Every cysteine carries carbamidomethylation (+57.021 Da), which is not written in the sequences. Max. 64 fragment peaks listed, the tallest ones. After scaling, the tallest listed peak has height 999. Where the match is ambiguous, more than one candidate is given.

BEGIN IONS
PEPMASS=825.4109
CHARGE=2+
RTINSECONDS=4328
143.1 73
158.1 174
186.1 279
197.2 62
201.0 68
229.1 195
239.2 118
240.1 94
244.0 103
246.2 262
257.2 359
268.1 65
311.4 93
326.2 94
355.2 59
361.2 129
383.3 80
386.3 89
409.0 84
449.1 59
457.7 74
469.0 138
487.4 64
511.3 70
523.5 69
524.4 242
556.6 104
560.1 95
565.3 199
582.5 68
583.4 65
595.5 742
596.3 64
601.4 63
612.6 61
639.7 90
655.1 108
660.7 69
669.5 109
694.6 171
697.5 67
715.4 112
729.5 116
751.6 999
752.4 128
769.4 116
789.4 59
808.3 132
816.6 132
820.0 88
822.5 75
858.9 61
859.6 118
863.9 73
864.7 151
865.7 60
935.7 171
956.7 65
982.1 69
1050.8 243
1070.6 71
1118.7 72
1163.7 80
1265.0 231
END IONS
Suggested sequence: NAAETLDALGVAYDAR, secure, 99%
Mods: none; Chemical formula: C70H112N20O26; Theoretical neutral mass: 1648.8057 Da; Intensity explained: 60%; Backbone bonds with an ion: 13 of 15; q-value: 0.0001; Precursor neutral mass: 1648.807 Da
Assignments:
246.2  y2
361.2  y3
524.4  y4
595.5  y5
694.6  y6
751.6  y7
864.7  y8
935.7  y9
1050.8  y10
1163.7  y11
1265.0  y12
186.1  b2
257.2  b3
386.3  b4
487.4  b5
715.4  b7
956.7  b10
239.2  b3-H2O
769.4  b8-NH3
158.1  a2 or y1-NH3
816.6  prec-H2O++
596.3  y5 isotope
752.4  y7 isotope
865.7  y8 isotope

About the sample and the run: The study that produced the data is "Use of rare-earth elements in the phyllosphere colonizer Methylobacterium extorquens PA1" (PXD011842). Source species: Methylorubrum extorquens PA1. Conditions of this sample: strain: PA1; material: bacterial cells. The protein sample was treated with trypsin for digestion. The measurements used Orbitrap Fusion as the mass spectrometer and HCD for fragmentation. MS2 resolution: low (0.5 m/z tolerance).